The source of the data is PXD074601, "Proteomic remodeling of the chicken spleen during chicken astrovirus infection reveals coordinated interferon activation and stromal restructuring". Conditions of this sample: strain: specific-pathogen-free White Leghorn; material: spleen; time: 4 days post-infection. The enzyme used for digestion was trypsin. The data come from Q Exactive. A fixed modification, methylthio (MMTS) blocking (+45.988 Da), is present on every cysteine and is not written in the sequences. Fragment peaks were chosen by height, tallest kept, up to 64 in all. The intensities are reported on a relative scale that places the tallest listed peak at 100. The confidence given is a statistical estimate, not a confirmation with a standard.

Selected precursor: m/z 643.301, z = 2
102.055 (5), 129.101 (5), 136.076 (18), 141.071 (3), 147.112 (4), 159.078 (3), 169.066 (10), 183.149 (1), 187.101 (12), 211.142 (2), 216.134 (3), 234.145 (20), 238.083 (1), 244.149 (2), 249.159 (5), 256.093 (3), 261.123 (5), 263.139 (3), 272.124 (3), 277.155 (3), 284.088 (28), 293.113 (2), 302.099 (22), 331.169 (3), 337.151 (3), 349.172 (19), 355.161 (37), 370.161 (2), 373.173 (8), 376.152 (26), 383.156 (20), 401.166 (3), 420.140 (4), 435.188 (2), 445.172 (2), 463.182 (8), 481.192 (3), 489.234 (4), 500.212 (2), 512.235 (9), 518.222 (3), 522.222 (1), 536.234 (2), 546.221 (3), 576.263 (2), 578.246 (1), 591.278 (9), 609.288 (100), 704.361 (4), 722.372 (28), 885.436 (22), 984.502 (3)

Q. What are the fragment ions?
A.
a1 102.055
y1-H2O 129.101
imm. Y 136.076
y1 147.112
a2 159.078
int(LP-CO) 183.149
int(LP) 211.142
y2-H2O 216.134
y2 234.145
int(YL-CO) 249.159
int(PY) 261.123
int(VY) 263.139
int(GDV) 272.124
int(YL) 277.155
b3-H2O 284.088
b3 302.099
y3 349.172
a4 373.173
int(PYD) 376.152
b4-H2O 383.156
b4 401.166
int(GDVY) 435.188
int(PYDS) 463.182
int(LPYD) 489.234
y4 512.235
b5-H2O 546.221
y5-H2O 591.278
y5 609.288
y6-H2O 704.361
y6 722.372
y7 885.436
y8 984.502

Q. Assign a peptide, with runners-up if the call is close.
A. EGDVYLPYDSK
Confidence: 99%